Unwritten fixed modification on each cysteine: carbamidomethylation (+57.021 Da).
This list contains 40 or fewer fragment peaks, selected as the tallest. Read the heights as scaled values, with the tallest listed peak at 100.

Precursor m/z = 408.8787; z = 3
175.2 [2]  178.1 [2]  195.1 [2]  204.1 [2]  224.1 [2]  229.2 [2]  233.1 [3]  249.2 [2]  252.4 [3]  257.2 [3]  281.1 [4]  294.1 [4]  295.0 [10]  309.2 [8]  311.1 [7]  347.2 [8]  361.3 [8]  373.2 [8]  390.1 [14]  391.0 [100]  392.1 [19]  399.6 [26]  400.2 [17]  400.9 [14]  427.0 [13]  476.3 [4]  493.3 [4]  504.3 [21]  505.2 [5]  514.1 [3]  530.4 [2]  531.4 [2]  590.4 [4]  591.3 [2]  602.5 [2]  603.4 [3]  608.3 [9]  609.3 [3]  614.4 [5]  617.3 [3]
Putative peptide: EHLIDIDNQK
Match probability: 0.80
Neutral mass: 1223.614 Da
Peak assignments:
* 504.3 = y4+
* 617.3 = y5+
* 309.2 = y5++
* 493.3 = b4+
* 608.3 = b5+
* 361.3 = b6++
* 257.2 = y2-H2O+
* 249.2 = b2-H2O+
* 505.2 = y4+ isotope
* 609.3 = b5+ isotope

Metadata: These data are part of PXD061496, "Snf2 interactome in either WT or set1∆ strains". Sample species: Saccharomyces cerevisiae. Recorded for this sample: material: Snf2-GFP affinity purification; extract: GFP nanobody pull-down, in-gel trypsin digest. Peptides were generated by digestion with trypsin. Acquired on Orbitrap Fusion. Expect fragment mass errors of up to 0.5 m/z.